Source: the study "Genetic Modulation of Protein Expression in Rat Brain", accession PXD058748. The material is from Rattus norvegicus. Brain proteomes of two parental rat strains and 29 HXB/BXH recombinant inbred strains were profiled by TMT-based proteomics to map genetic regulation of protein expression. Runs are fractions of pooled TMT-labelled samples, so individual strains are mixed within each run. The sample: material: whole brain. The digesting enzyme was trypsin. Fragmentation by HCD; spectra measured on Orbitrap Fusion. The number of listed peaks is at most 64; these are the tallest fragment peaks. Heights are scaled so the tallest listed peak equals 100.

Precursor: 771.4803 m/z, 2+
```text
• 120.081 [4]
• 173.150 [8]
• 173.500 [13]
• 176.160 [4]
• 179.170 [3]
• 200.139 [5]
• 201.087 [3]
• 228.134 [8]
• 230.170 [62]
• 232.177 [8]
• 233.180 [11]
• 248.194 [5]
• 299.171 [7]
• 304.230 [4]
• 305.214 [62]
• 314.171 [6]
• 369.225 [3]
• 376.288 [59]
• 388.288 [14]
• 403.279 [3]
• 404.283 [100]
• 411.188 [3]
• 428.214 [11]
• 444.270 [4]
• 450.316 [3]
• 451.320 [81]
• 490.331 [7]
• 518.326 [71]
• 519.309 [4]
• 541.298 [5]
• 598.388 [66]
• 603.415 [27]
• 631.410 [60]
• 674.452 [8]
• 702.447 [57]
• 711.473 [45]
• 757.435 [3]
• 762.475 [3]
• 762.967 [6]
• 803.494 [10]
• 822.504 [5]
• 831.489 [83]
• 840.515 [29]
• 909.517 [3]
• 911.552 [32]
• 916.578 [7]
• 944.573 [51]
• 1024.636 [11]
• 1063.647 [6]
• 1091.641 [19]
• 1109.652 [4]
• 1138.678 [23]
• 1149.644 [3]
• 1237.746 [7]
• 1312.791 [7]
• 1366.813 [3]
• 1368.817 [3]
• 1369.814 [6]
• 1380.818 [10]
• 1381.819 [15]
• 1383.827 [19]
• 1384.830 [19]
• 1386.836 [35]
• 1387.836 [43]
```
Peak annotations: 404.283 -> b1, 831.489 -> b5, 451.320 -> y1, 518.326 -> b2, 598.388 -> y2, 305.214 -> intact tag, 631.410 -> b3, 376.288 -> a1, 702.447 -> b4, 944.573 -> b6, 711.473 -> y3, 911.552 -> y5, 840.515 -> y4, 603.415 -> a3, 1138.678 -> y7, 1091.641 -> b7, 428.214 -> NLAE internal, 1024.636 -> y6, 803.494 -> a5, 228.134 -> NL internal, 674.452 -> a4, 916.578 -> a6, 299.171 -> NLA internal, 490.331 -> a2, 314.171 -> LAE internal, 762.967 -> precursor-NH3++, 1063.647 -> a7, 200.139 -> NL-CO internal, 822.504 -> y4-H2O, 120.081 -> imm. F, 201.087 -> AE internal, 762.475 -> precursor-H2O++
Putative peptide: [+304.2071]-VNLAELFK[+304.2071] - secure
Modifications: a TMTpro tag on the N-terminus and a TMTpro tag on K8
Monoisotopic mass: 1540.9474 Da
Matched intensity: 74%
Cleavages seen: 7 of 7
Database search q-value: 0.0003
Species: Rattus norvegicus
Neutral mass: 1540.946 Da
Order taken from the database: none